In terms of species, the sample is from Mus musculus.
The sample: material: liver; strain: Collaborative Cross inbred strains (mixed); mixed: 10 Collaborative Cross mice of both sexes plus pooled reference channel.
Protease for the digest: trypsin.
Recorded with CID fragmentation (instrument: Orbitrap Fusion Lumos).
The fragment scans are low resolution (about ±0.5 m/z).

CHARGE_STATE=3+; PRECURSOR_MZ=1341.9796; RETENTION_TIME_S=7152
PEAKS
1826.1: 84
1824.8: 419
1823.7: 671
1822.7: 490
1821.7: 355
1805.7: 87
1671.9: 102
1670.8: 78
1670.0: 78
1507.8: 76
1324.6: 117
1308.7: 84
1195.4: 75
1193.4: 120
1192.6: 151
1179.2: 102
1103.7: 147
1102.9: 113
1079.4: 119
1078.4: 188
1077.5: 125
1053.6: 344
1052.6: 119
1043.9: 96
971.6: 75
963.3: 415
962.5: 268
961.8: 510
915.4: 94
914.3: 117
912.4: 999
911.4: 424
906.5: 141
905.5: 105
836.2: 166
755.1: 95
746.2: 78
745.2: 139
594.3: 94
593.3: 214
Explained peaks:
1077.5,y10
1192.6,y11 +D
1821.7,y17
911.4,y17++
593.3,b3 +[TMT6plex]-SLY
1670.0,b12
1052.6,b16++
962.5,y9-H2O
594.3,b3 isotope
1193.4,y11 isotope
1670.8,b12 isotope
1822.7,y17 isotope
ID: [TMT6plex]-SLYPLM[Oxidation]NVDDLYGTLYVPQDGTMDPAGTC[Carbamidomethyl]TTLTR (0.60)